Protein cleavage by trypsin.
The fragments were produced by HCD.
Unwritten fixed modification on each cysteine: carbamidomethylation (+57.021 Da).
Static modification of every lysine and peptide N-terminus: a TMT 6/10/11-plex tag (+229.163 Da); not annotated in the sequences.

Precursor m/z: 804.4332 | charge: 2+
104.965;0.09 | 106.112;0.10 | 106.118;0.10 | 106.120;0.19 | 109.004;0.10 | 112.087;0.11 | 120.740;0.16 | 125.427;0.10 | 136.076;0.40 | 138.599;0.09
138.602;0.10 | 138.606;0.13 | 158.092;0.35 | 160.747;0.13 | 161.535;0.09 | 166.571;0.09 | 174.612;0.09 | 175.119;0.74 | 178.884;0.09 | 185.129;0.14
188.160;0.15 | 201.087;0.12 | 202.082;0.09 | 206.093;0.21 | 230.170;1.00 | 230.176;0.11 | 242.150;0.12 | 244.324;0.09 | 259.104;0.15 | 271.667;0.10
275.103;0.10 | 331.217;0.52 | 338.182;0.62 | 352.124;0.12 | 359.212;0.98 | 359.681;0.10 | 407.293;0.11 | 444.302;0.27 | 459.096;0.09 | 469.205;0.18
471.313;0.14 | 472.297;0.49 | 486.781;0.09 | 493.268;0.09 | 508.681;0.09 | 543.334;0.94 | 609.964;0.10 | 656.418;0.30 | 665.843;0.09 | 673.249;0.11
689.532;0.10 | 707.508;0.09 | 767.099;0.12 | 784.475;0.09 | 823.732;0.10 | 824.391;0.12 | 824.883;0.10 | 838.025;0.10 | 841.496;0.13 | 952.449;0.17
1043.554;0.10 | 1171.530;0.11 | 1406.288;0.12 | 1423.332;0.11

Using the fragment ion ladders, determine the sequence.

The precursor, m/z 804.4332 with charge state 2+, has neutral mass 1606.852 Da.

y ions, from the C-terminus, starting at water plus a proton (19.018):
y1 175.119: +156.101 = R
y2 338.182: +163.063 = Y
y ion 824.391: +486.209 = an open gap
y ion 952.449: +128.058 = Q
From the last y ion up to MH+: 655.41 = an open gap

b fragments, read from the N-terminus, starting with one proton (1.007):
b1 359.212: +358.205 = E with the terminal +229.16
b2 472.297: +113.085 = L/I
b3 543.334: +71.037 = A
b4 656.418: +113.084 = L/I
b5 784.475: +128.057 = Q
b6 841.496: +57.021 = G

The complement of y 338.182 lies 429.19 from b 841.496: an open gap

What the steps support is ELALQG[429.19 Da]YR; they leave the rest open. L stands for leucine or isoleucine, which have the same mass.

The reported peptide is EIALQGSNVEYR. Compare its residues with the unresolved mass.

Gap 429.19 -> SNVE (429.186)
Peptide mass: 1606.852 Da (calculated).

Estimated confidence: 0.99
Ions assigned:
m/z 112.087: imm. R-NH3
m/z 136.076: imm. Y
m/z 158.092: y1-NH3
m/z 175.119: y1
m/z 185.129: int IA
m/z 202.082: int SN
m/z 230.170: intact tag
m/z 242.150: int LQ
m/z 259.104: int GSN
m/z 331.217: a1
m/z 338.182: y2
m/z 359.212: b1
m/z 444.302: a2
m/z 472.297: b2
m/z 543.334: b3
m/z 656.418: b4
m/z 784.475: b5
m/z 824.391: y7
m/z 841.496: b6
m/z 952.449: y8